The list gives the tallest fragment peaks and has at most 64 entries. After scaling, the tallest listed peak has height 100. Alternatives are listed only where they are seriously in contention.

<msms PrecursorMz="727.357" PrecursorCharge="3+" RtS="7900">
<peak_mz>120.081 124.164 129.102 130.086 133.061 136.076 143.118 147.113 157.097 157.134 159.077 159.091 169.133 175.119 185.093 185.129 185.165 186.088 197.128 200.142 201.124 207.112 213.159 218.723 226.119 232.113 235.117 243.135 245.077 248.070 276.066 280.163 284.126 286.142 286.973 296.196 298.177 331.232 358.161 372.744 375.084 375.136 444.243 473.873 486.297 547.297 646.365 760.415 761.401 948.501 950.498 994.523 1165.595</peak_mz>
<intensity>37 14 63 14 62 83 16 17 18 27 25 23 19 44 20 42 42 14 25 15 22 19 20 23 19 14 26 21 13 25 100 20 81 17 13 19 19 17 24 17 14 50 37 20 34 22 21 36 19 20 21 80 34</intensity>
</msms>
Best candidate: DC(+57.02)VLALEDVGNPHNVGAIMR (probable)
Mods: carbamidomethylation on C2
Calculated monoisotopic mass: 2179.0514 Da
Share of listed intensity explained: 28%
Cleavages seen: 8 of 19
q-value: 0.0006
Taxon: Proteus mirabilis
Precursor neutral mass: 2179.049 Da
Residues the ladder does not order: D1-C2, L4-V9, G10-N11, P12-H13, G16-M19
Fragment annotation: {"175.119": "y1", "248.070": "a2", "276.066": "b2", "358.161": "int LED", "375.136": "b3", "547.297": "y5", "646.365": "y6", "760.415": "y7", "994.523": "y9", "1165.595": "y11"}

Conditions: The study covers Candida albicans and Proteus mirabilis HI4320. Sample conditions: strain: HI4320; medium: KBM cell culture medium; treatment: none (unconditioned medium); time: 5 h. Proteolysis was carried out with trypsin. The spectra were recorded on Q Exactive HF.